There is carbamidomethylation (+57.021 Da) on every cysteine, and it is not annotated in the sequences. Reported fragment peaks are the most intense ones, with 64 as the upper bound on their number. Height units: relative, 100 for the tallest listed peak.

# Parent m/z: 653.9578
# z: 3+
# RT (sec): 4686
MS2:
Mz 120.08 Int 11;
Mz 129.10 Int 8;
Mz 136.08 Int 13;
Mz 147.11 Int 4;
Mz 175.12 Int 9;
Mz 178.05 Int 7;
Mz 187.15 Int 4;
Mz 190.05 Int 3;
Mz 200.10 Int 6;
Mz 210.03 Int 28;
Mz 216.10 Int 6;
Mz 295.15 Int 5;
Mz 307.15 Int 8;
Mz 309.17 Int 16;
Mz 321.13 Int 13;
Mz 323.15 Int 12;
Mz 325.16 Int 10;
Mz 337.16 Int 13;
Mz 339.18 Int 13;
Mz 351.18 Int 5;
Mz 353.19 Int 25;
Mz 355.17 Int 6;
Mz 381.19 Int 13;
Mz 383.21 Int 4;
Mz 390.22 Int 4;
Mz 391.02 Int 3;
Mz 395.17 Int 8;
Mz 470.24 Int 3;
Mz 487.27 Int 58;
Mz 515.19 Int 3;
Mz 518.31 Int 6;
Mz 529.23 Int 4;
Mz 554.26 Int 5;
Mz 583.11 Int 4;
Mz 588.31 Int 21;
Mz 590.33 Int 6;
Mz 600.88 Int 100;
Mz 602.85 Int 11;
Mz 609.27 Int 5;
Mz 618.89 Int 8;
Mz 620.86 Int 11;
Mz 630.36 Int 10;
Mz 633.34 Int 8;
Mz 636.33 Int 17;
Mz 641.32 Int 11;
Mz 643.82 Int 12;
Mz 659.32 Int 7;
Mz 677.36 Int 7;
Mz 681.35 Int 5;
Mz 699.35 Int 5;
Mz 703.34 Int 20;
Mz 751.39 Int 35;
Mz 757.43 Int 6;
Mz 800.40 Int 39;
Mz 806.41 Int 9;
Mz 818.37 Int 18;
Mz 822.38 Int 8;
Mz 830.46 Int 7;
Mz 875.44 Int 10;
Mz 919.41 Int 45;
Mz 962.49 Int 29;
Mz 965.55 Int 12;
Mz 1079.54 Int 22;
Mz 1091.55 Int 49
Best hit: AQQAAM[Oxidation]NFYTDDTPGWK - 99%
Modified residues: oxidation on M6 | Chemical formula: C86H122N22O29S | Calculated monoisotopic mass: 1958.8469 Da | Error: +2.4 ppm | Intensity explained: 25% | Backbone bonds with an ion: 9 of 16 | Observed mass: 1958.852 Da | Order taken from the database: A1-Q2, Q3-A5, M6-Y9, G15-W16
Peaks accounted for:
ion	m/z
imm. F	120.08
y1-H2O	129.10
imm. Y	136.08
y1	147.11
b2	200.10
b4-H2O	381.19
y3	390.22
b5	470.24
y4	487.27
y5	588.31
y6	703.34
y7	818.37
y8	919.41

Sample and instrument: Biological source: Chlamydomonas reinhardtii. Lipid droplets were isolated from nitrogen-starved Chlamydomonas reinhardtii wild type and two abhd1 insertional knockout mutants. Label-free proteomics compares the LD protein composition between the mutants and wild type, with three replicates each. The sample: material: isolated lipid droplets; treatment: nitrogen starvation; genotype: abhd1-1 knockout. Proteolysis: trypsin. The data come from Q Exactive HF.